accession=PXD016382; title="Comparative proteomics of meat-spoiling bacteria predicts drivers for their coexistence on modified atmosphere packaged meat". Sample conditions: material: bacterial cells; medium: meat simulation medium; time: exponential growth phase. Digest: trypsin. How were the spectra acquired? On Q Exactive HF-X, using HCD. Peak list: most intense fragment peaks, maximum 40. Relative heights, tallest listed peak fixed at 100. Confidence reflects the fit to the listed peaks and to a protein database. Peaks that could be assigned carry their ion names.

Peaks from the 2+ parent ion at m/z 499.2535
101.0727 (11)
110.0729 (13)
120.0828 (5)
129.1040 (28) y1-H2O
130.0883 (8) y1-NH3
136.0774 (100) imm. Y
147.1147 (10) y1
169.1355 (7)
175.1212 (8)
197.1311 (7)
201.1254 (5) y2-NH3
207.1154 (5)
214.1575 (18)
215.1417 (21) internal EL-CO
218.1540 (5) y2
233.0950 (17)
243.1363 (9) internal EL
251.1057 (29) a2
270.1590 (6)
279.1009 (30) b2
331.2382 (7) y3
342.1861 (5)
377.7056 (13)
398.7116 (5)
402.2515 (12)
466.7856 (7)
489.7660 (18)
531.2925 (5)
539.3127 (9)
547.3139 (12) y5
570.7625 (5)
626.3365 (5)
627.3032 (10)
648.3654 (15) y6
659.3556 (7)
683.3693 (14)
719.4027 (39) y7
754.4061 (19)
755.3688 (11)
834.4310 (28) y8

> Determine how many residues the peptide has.
9 residues long.

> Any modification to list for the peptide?
No reportable modification.

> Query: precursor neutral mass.
996.492 Da [(m/z − 1.00728) × 2].

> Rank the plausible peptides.
YDATSELAK
Confidence: 99%